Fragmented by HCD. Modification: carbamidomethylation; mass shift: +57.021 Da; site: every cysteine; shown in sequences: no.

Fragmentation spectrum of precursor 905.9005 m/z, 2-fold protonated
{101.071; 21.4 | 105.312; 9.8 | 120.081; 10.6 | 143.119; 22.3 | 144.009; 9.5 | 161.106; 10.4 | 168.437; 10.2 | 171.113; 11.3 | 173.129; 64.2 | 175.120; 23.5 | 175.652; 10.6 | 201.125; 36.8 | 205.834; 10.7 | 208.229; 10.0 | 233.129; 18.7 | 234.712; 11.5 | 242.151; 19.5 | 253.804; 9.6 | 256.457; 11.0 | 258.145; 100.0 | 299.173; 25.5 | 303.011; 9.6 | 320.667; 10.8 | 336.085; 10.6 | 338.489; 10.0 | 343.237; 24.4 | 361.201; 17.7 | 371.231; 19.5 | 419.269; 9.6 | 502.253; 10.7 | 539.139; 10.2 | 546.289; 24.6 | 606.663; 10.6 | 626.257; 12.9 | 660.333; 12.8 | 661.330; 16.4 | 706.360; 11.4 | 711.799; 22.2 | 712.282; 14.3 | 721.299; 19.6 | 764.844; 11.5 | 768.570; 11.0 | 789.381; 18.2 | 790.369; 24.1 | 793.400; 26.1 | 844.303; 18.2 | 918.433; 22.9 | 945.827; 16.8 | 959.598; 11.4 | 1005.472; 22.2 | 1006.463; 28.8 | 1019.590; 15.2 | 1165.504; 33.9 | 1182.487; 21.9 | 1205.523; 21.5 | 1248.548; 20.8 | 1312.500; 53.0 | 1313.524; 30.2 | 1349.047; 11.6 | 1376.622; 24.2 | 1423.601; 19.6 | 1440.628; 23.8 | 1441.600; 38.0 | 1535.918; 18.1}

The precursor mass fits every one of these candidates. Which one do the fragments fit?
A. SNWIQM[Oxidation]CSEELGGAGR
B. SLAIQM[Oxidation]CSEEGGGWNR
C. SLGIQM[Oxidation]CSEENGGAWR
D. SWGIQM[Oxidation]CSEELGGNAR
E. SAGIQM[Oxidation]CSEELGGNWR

Option C: SLGIQM[Oxidation]CSEENGGAWR.

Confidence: 99%
Interpreted peaks: 175.120 (y1) | 361.201 (y2) | 546.289 (y5) | 660.333 (y6) | 789.381 (y7) | 1312.500 (y11) | 201.125 (b2) | 258.145 (b3) | 371.231 (b4) | 712.282 (y12-NH3++) | 173.129 (a2) | 343.237 (a4) | 299.173 (GIQ internal) | 101.071 (imm Q)